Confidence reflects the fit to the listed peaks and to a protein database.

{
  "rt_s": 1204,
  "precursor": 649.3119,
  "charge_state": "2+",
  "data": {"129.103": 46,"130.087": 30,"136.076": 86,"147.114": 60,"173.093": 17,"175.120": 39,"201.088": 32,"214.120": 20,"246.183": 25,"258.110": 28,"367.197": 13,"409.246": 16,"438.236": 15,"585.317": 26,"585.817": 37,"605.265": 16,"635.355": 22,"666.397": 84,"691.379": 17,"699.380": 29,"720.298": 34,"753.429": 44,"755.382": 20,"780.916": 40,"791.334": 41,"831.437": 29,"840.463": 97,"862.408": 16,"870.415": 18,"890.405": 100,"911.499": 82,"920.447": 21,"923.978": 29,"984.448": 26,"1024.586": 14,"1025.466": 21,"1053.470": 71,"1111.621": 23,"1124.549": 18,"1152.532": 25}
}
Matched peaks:
- y1+, 147.114
- y3+, 367.197
- y4+, 438.236
- y7+, 755.382
- y8+, 870.415
- y9+, 984.448
- b2+, 201.088
- y1-H2O+, 129.103
- y1-NH3+, 130.087
- y7-CH4SO+, 691.379
- y9-CH4SO+, 920.447
- a2+, 173.093
- immonium Y, 136.076
Candidate: EAINDGM(ox)IAGYK
Conf.: 0.99
Modifications: oxidation on M7
Elemental formula: C55H88N14O20S
Precursor mass error: +5.6 ppm
Share of listed intensity explained: 28%
Bonds covered: 7 of 11
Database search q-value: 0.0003
Protein: Fumarate hydratase (C3Y92_04755, A0A4P6HYZ6)
Residues: 91-102

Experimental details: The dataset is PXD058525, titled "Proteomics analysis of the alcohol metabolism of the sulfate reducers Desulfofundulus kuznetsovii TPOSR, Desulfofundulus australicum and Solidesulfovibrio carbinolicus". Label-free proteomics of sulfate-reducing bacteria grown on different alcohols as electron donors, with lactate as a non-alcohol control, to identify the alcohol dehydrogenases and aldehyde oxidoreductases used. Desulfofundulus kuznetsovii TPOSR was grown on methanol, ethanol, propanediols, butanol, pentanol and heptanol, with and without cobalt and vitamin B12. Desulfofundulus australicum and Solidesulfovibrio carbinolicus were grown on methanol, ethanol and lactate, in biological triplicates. The sample: material: cells; genotype: wild type; treatment: electron donor: methanol; dose: 20 mM; medium: sulfate basal medium with cobalt and vitamin B12; time: mid-exponential phase. Peptides were produced with trypsin as the protease. Precursors were fragmented using HCD; instrument: Orbitrap Exploris 480.